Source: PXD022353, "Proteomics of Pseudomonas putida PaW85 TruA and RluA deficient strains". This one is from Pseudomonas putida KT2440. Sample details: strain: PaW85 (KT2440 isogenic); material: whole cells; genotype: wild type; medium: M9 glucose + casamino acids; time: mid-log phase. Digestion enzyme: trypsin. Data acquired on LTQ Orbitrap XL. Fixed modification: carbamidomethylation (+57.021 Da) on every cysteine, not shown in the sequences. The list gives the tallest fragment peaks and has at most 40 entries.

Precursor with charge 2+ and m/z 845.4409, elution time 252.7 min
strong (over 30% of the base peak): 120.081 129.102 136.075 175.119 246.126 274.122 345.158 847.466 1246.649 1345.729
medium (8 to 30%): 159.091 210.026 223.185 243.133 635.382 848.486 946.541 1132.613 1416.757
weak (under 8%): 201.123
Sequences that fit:
- CIAVNWVPDIFSLR (confidence 99%)
PTMs: only the fixed ones | Monoisotopic mass: 1688.8708 Da | Cleavages seen: 8 of 13 | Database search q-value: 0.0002 | Protein: Sugar transferase (PP_3142, Q88I59) | Location: 240-253 | Measured neutral mass: 1688.867 Da | Order not fixed by the main ion series: C1-I2, P8-D9, I10-L13
Annotation:
175.12 → y1 +R
635.38 → y5
847.47 → y7 +PD
946.54 → y8 +V
1132.61 → y9 +W
1246.65 → y10 +N
1345.73 → y11 +V
1416.76 → y12 +A
274.12 → b2 +CI
345.16 → b3 +A
246.13 → a2
201.12 → internal SL
120.08 → F immonium
159.09 → W immonium